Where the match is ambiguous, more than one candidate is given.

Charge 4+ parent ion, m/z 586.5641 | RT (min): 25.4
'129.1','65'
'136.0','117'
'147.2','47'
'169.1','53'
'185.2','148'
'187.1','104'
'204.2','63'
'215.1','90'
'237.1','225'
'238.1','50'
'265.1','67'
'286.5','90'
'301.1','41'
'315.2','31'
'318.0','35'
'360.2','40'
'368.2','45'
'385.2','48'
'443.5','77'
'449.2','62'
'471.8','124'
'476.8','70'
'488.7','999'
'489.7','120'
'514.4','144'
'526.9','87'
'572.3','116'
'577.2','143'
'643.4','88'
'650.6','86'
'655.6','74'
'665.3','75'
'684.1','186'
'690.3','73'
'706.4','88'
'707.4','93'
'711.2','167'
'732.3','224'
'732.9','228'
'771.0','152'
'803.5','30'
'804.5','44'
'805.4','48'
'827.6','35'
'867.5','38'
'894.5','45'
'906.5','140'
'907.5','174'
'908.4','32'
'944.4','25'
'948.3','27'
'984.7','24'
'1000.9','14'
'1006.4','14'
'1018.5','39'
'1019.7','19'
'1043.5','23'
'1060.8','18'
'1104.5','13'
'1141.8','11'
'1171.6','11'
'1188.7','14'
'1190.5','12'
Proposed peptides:
  LVHSRPLSQHQEQILQMNGK | high
Elemental formula: C100H167N33O30S
Precursor error: -0.2 ppm
Bond coverage: 8 of 19
Protein: Protein piccolo (Pclo, Q9QYX7)
Position in protein: 4395-4414
Protein's organism: Mus musculus
Order not fixed by the main ion series: L1-V2, H3-Q9, Q11-E12, Q13-L15, M17-N18
Fragment assignments:
y(1)-H2O	129.1
y(1)	147.2
a(2)	185.2
y(2)-NH3	187.1
y(2)	204.2
y(3)-NH3	301.1
y(4)	449.2
b(12)^3	471.8
y(13)^3 or b(13)^3	514.4
y(5)	577.2
b(12)^2	707.4
y(18)^3	711.2
y(13)^2 or b(13)^2	771.0
b(16)^2	948.3
b(9)	1018.5
y(9)-NH3	1043.5
y(10)	1188.7

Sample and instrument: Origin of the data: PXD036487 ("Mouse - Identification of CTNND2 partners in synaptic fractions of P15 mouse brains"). The sample was sourced from Mus musculus. Sample conditions: strain: Swiss; material: brain synaptic membrane fraction; time: postnatal day 15. Protease: trypsin. These are HCD spectra acquired on Orbitrap Fusion. Expect fragment mass errors of up to 0.5 m/z.